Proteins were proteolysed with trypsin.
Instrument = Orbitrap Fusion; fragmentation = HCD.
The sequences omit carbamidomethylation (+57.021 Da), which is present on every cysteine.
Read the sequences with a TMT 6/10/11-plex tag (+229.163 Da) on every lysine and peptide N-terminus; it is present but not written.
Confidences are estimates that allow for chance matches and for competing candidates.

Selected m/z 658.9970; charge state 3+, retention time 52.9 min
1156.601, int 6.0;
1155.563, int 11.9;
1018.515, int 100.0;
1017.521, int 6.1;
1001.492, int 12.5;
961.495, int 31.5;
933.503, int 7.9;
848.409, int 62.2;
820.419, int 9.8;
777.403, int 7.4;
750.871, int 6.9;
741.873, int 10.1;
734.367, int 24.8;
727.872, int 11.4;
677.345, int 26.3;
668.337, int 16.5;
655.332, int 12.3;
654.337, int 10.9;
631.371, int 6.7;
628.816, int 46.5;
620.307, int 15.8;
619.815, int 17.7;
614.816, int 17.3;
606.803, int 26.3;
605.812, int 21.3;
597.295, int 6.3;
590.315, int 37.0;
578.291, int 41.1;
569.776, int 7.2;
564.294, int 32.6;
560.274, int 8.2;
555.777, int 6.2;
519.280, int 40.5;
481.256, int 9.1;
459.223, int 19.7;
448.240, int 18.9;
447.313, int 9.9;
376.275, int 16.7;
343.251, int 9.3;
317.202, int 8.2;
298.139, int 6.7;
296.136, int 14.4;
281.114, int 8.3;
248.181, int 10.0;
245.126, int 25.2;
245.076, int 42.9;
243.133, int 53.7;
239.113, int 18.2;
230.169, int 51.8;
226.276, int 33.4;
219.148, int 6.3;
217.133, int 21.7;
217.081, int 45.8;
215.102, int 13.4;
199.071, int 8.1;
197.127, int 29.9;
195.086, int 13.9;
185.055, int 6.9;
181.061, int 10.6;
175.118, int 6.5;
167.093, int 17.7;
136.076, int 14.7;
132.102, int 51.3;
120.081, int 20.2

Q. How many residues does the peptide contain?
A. Length: 17 residues.

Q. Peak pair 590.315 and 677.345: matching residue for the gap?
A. The observed gap, 87.030, agrees with the residue mass of serine (S), 87.032.

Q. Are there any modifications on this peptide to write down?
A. The answer is no.

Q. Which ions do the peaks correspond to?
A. 1018.515 -> b9+ | 848.409 -> b7+ | 243.133 -> y2-H2O+ | 230.169 -> whole tag | 132.102 -> y1+ | 628.816 -> b11++ | 217.081 -> internal DE-CO | 245.076 -> internal DE | 578.291 -> b10++ | 519.280 -> b3+ | 590.315 -> b4+ | 564.294 -> y10++ | 961.495 -> b8+ | 677.345 -> b5+ | 245.126 -> internal PF | 734.367 -> b6+ | 217.133 -> internal PF-CO | 120.081 -> immonium F | 459.223 -> internal PFVD | 448.240 -> b2+ | 239.113 -> internal HT | 619.815 -> b11-H2O++ | 167.093 -> internal GH-CO | 668.337 -> b12-H2O++ | 620.307 -> b11-NH3++ | 296.136 -> internal GHT | 195.086 -> internal GH | 215.102 -> internal VD | 1001.492 -> b9-NH3+ | 1155.563 -> b10+ | 741.873 -> b13-H2O++ | 820.419 -> a7+ | 317.202 -> b1+ | 933.503 -> a8+ | 569.776 -> b10-NH3++ | 750.871 -> b13++

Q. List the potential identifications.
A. SMAASGNLGHTPFVDEL
Probability: 99%

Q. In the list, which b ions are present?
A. b1, b2, b3, b4, b5, b6, b7, b8, b9, b10, b11 and b13.